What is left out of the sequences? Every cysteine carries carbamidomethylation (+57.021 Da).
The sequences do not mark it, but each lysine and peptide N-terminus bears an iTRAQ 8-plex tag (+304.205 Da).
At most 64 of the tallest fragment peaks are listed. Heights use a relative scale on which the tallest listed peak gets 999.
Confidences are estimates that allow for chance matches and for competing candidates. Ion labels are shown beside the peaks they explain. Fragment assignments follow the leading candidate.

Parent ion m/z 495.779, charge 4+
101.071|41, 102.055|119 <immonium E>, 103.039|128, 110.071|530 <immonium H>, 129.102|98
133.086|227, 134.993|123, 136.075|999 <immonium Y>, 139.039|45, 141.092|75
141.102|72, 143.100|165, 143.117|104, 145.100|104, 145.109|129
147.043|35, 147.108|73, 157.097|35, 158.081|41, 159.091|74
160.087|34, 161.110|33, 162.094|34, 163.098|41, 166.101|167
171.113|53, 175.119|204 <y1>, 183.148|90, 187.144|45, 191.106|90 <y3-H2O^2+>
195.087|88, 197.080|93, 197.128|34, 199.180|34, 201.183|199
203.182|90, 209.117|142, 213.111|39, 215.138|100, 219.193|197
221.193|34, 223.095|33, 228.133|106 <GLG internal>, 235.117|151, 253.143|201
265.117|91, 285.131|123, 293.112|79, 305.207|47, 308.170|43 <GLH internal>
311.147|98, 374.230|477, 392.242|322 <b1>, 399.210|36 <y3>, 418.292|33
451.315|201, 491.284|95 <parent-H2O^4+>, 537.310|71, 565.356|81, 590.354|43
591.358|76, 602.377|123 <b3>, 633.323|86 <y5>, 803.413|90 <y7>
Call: SPIYELGLGLHPHSR
Confidence: high
Molecular formula: C83[13C]7H142N25[15N]O24
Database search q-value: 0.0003
Residues whose order the peaks leave open: P2-I3, Y4-L8, G9-L10, H11-P12, H13-S14

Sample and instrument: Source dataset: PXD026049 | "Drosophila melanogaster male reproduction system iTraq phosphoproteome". Origin (species): Drosophila melanogaster. Sample details: material: male reproductive system (testis, accessory gland, ejaculatory duct, ejaculatory bulb); extract: TiO2 phosphopeptide enrichment; mixed conditions: Wolbachia wMel-infected and uninfected males, 3 replicates each. Proteins were cut into peptides with trypsin. MS instrument: Q Exactive HF | fragmentation: HCD.